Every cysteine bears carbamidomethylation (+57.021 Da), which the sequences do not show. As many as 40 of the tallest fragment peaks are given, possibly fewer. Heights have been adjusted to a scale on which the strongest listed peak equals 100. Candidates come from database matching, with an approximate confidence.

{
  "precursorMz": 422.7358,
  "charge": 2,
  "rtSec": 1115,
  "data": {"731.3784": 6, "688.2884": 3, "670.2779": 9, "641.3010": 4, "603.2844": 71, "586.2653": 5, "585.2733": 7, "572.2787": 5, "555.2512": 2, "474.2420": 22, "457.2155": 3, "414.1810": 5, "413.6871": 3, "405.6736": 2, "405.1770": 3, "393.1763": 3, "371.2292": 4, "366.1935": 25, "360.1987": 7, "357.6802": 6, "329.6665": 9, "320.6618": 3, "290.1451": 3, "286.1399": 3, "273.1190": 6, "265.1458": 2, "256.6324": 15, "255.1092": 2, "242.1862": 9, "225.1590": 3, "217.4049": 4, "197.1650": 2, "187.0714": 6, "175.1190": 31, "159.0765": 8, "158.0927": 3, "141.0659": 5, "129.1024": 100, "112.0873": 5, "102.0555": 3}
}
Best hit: LKENGGAR, high, 99%
Mods: none
Molecular formula: C34H61N13O12
Specificity: one end was not made by the enzyme
Order taken from the database: G5-A7
Interpreted peaks: 175.12 = y1, 360.20 = y4, 474.24 = y5, 603.28 = y6, 731.38 = y7, 366.19 = y7++, 242.19 = b2, 371.23 = b3, 158.09 = y1-NH3, 457.22 = y5-NH3, 585.27 = y6-H2O, 357.68 = y7-NH3++, 225.16 = b2-NH3, 102.06 = immonium E, 112.09 = immonium R-NH3

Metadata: The sample was obtained from Homo sapiens. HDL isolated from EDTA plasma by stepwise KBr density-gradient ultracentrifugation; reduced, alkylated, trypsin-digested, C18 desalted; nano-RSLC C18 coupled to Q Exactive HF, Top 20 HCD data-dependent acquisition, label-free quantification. Sample conditions: material: HDL from plasma; clinical group: hemodialysis, non-diabetic. The enzyme used for digestion was trypsin.